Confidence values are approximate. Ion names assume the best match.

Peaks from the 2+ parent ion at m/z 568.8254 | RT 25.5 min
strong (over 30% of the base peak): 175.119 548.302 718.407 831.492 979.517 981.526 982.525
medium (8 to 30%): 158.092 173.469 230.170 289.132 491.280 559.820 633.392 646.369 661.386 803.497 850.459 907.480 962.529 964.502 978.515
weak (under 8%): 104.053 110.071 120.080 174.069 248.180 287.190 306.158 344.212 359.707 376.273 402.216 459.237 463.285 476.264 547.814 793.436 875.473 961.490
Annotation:
| m/z | ion |
|---|---|
| 175.119 | y1 +R |
| 306.158 | y2 +M |
| 476.264 | y4 +GL |
| 646.369 | y6 +GI |
| 793.436 | y7 +F |
| 850.459 | y8 +G |
| 287.190 | b1 +[TMT6plex]-G |
| 344.212 | b2 +G |
| 491.280 | b3 +F |
| 548.302 | b4 +G |
| 661.386 | b5 +I |
| 718.407 | b6 +G |
| 831.492 | b7 +L |
| 962.529 | b8 +M |
| 158.092 | y1-NH3 |
| 289.132 | y2-NH3 |
| 402.216 | y3-NH3 |
| 459.237 | y4-NH3 |
| 463.285 | a3 |
| 633.392 | a5 |
| 803.497 | a7 |
| 559.820 | parent-H2O 2+ |
| 104.053 | imm(M) |
| 120.080 | imm(F) |
| 230.170 | tag ion |
Interpretation: [TMT6plex]-GGFGIGLMR
Probability: 99%
Could also be: nothing close
PTMs: a TMT 6/10/11-plex tag on the N-terminus
Elemental formula: C48[13C]4H86N13[15N]O12S
Theoretical neutral mass: 1135.6375 Da
Error: -1.1 ppm
Backbone bonds with an ion: 8 of 8
Protein: 3-hydroxyisobutyrate dehydrogenase (CTHT_0036890, G0S7M8)
Neutral mass: 1135.636 Da

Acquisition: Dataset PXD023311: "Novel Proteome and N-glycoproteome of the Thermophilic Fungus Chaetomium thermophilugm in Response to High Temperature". Sample source (organism): Thermochaetoides thermophila. enzyme=trypsin. Fragment spectra were generated by HCD and measured on Q Exactive Plus.